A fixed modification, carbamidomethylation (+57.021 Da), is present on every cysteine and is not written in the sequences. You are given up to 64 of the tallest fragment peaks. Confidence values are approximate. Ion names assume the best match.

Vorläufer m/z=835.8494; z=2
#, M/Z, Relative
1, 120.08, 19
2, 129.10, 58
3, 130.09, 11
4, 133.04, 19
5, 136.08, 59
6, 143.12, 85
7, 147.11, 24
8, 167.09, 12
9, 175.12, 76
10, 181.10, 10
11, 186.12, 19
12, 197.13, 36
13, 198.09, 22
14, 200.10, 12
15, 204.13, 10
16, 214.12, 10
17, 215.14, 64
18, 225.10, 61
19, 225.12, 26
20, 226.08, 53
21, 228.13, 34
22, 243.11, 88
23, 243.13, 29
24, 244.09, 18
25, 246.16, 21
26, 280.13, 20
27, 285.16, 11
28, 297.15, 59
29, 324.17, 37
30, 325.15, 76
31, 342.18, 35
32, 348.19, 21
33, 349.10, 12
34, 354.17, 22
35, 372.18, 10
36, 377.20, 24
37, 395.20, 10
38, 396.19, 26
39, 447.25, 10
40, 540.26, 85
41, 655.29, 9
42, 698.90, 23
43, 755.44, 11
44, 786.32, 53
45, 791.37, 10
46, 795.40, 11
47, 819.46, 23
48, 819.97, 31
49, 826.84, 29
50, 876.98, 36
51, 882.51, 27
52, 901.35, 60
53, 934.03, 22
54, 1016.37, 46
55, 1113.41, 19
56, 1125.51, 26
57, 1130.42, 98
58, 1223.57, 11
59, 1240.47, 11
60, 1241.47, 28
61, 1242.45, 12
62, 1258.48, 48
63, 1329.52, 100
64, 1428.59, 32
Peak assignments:
136.08: imm(Y)
175.12: y1
186.12: int(NV-CO)
200.10: int(AQ)
214.12: int(NV)
225.10: b2-H2O
226.08: b2-NH3
243.11: b2
246.16: y2
285.16: int(NVA)
324.17: b3-H2O
325.15: b3-NH3
342.18: b3
377.20: y3
395.20: b4-H2O
396.19: b4-NH3
540.26: y4
655.29: y5
786.32: y6
826.84: parent-H2O 2+
901.35: y7
1016.37: y8
1130.42: y9
1240.47: y10-H2O
1258.48: y10
1329.52: y11
1428.59: y12
Peptide: QNVAQNDDMDYMAR, probability 99%
Mods: none | Chemical formula: C66H103N21O26S2 | Error: +1.1 ppm | Cleavages seen: 12 of 13 | Measured neutral mass: 1669.684 Da | Residues whose order the peaks leave open: Q1-N2

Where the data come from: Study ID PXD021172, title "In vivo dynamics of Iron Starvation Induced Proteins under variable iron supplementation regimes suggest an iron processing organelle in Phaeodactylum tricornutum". The biological material was derived from Phaeodactylum tricornutum. Sample conditions: material: cells. The protease used was trypsin. MS/MS acquired on Q Exactive Plus.